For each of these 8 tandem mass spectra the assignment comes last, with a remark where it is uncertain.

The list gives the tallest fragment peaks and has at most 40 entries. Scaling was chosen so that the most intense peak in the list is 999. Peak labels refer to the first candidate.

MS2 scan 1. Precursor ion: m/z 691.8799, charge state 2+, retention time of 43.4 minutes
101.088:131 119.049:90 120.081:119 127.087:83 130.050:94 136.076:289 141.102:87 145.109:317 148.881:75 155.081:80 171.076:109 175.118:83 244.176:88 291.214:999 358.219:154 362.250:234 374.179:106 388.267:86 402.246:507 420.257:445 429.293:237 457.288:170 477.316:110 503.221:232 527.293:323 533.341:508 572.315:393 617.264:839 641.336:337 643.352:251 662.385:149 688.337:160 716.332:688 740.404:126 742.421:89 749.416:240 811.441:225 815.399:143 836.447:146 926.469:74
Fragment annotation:
- b4, 572.32
- y7, 641.34
- y5, 527.29
- cleaved tag, 145.11
- b5, 643.35
- a3, 429.29
- y9, 811.44
- b3, 457.29
- b2, 358.22
- y8, 740.40
- b6, 742.42
- b1, 244.18
- y1, 175.12
- y10, 926.47
What it could be:
* [iTRAQ4plex]-VNVDAVGGE[Dehydrated]ALGR [85%]
* something unlisted [15%]
Modified residues: an iTRAQ 4-plex tag on the N-terminus and dehydration on E9
Explained intensity: 30%
Backbone bonds with an ion: 8 of 12
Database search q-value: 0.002

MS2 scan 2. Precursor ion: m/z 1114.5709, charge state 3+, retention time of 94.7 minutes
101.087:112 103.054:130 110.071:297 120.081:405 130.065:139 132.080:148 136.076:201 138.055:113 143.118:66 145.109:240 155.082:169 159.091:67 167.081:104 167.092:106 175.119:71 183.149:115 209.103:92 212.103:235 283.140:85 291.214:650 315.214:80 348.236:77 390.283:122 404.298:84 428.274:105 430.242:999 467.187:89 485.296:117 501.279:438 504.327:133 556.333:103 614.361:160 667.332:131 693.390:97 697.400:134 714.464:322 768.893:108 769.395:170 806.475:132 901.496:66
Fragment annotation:
- b3, 430.24
- y1, 291.21
- b4, 501.28
- imm H, 110.07
- cleaved tag, 145.11
- int(PN), 212.10
- b14++ isotope, 769.40
- b5, 614.36
- b6-H2O, 697.40
- y5, 806.48
- y2, 485.30
- b14++, 768.89
- y3, 556.33
- y4, 693.39
- int(AH), 209.10
- int(HVDD), 467.19
- int(PNA), 283.14
- b2, 315.21
What it could be:
* [iTRAQ4plex]-VADALTNAVAHVDDMPNALSALSDLHAH[Carbamidomethyl]K[iTRAQ4plex] [35%]
* something unlisted [65%]

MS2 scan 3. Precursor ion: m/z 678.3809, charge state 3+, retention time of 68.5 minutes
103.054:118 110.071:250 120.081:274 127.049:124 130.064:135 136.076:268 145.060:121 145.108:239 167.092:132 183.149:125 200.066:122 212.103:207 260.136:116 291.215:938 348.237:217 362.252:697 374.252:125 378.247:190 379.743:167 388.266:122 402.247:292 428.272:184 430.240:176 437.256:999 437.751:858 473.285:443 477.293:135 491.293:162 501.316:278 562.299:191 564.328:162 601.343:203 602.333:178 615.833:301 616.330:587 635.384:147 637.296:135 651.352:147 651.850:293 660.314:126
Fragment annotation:
- b5++, 437.26
- y1, 291.22
- y2, 362.25
- y3-H2O, 473.29
- b8++, 615.83
- cleaved tag, 145.11
- y4-H2O, 601.34
- y4-NH3, 602.33
- b4++, 379.74
- y3, 491.29
- b9++, 651.35
What it could be:
* [iTRAQ4plex]-NK[iTRAQ4plex]LNDLEDALQQ[Deamidated]AK[iTRAQ4plex] [45%]
* [iTRAQ4plex]-N[Deamidated]K[iTRAQ4plex]LNDLEDALQQAK[iTRAQ4plex] [15%]
* [iTRAQ4plex]-NK[iTRAQ4plex]LNDLEDALQQAK[iTRAQ4plex] selected as M+1 [10%]
* something unlisted [30%]

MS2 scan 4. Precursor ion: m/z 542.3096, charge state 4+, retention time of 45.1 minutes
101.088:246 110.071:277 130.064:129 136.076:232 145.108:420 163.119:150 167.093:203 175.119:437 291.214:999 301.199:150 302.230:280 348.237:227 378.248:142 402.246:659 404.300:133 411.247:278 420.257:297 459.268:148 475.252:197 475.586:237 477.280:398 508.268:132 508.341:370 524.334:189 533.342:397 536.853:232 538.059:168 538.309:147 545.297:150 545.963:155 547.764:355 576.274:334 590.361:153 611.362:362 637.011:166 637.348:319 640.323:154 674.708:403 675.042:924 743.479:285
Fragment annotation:
- y1, 291.21
- y2-H2O, 402.25
- cleaved tag, 145.11
- y3, 533.34
- y6++, 508.34
- b6++, 576.27
- y11+++ isotope, 637.35
- y2, 420.26
- y5, 743.48
- b7+++ isotope, 475.59
- b7+++, 475.25
- y11+++, 637.01
- b9+++, 545.30
What it could be:
* [iTRAQ4plex]-LK[iTRAQ4plex]E[Carbamidomethyl]C[Carbamidomethyl]C[Carbamidomethyl]DK[iTRAQ4plex]PLLEK[iTRAQ4plex] [55%]
* [iTRAQ4plex]-LK[iTRAQ4plex]EC[Carbamidomethyl]C[Carbamidomethyl]D[Carbamidomethyl]K[iTRAQ4plex]PLLEK[iTRAQ4plex] [15%]
* [iTRAQ4plex]-LK[iTRAQ4plex]EC[Carbamidomethyl]C[Carbamidomethyl]DK[iTRAQ4plex]PLLE[Carbamidomethyl]K[iTRAQ4plex] [5%]
* something unlisted [25%]

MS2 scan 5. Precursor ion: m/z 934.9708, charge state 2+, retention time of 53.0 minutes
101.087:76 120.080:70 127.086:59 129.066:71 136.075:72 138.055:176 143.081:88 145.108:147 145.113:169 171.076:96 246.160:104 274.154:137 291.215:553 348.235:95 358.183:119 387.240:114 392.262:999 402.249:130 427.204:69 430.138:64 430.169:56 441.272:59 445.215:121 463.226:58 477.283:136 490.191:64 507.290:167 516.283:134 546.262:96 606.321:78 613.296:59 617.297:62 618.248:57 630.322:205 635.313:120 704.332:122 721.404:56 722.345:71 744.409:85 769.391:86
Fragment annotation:
- y1, 291.22
- b4, 630.32
- b1, 274.15
- y2, 477.28
- b3, 516.28
- b2, 387.24
- a1, 246.16
- y4, 769.39
- y3, 606.32
- imm Y, 136.08
- b4-NH3, 613.30
What it could be:
* [iTRAQ4plex]-EIENLTQQYEE[Carbamidomethyl]K[iTRAQ4plex] [70%]
* something unlisted [30%]

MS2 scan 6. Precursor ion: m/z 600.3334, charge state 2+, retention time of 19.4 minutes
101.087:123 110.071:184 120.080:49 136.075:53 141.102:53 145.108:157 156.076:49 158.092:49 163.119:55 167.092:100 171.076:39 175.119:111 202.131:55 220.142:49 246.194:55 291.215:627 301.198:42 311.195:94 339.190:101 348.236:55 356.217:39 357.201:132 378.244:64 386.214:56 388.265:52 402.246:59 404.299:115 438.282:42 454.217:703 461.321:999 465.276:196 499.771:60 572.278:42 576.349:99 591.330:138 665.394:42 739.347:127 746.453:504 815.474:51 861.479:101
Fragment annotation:
- y3, 461.32
- b3, 454.22
- y1, 291.22
- y6, 746.45
- imm H, 110.07
- cleaved tag, 145.11
- parent-H2O++, 591.33
- b6, 739.35
- y2, 404.30
- b2, 339.19
- y7, 861.48
- y4, 576.35
- a2, 311.20
- y8++, 499.77
- b1, 202.13
What it could be:
* [iTRAQ4plex]-GHN[Deamidated]GLDGLK[iTRAQ4plex] [99%]
Modified residues: an iTRAQ 4-plex tag on the N-terminus, deamidation on N3 and an iTRAQ 4-plex tag on K9
Explained intensity: 71%
Backbone bonds with an ion: 7 of 8
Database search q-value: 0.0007

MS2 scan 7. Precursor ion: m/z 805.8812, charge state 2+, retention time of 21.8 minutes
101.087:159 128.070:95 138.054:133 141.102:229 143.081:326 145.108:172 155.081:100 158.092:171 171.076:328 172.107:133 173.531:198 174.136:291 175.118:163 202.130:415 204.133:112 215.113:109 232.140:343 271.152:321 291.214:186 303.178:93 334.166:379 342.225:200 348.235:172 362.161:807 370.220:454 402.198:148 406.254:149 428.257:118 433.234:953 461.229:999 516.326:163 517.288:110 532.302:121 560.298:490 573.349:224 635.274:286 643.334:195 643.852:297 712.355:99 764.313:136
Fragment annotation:
- b3, 461.23
- a3, 433.23
- b2, 362.16
- b4, 560.30
- b1, 202.13
- a2, 334.17
- y2, 232.14
- a1, 174.14
- y6, 635.27
- b5-H2O, 643.33
- cleaved tag, 145.11
- y1-NH3, 158.09
- y1, 175.12
- y7, 764.31
- a4, 532.30
- y2-NH3, 215.11
What it could be:
* [iTRAQ4plex]-GC[Carbamidomethyl]VVTSVESNSN[Deamidated]GR [90%]
* [iTRAQ4plex]-GC[Carbamidomethyl]VVTSVESN[Deamidated]SNGR [5%]
Modified residues: an iTRAQ 4-plex tag on the N-terminus, carbamidomethylation on C2 and deamidation on N12
Explained intensity: 57%
Backbone bonds with an ion: 8 of 13
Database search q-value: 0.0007

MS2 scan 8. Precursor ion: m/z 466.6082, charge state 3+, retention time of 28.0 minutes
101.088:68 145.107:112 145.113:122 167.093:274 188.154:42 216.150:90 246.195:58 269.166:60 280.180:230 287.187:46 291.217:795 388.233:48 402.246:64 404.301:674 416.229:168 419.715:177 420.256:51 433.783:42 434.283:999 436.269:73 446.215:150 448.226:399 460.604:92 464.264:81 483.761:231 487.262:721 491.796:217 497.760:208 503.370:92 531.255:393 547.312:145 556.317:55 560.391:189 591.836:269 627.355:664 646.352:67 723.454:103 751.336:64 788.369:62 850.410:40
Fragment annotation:
- y1, 291.22
- y2, 404.30
- y8++, 591.84
- y6++, 491.80
- b7++, 497.76
- b3, 416.23
- y7-H2O++, 547.31
- parent-H2O+++, 460.60
- b1, 216.15
- y7++, 556.32
- a3, 388.23
- b2, 287.19
- a1, 188.15
What it could be:
* [iTRAQ4plex]-AAEEVRH[Carbamidomethyl]LK[iTRAQ4plex] [50%]
* [iTRAQ4plex]-AAEE[Carbamidomethyl]VRHLK[iTRAQ4plex] [15%]
* something unlisted [35%]

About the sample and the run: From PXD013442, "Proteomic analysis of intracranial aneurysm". The sample originates from Homo sapiens. The study examines the proteomic basis of intracranial aneurysm formation, rupture and subsequent cerebral vasospasm. Pooled brain vessel tissue and serum from three patient subgroups with intracranial aneurysm and a control group without cerebrovascular disorder were compared by iTRAQ labelling, with each run holding all four groups. The proteins had been digested by trypsin. For these measurements the instrument was LTQ Orbitrap and fragmentation was done by HCD.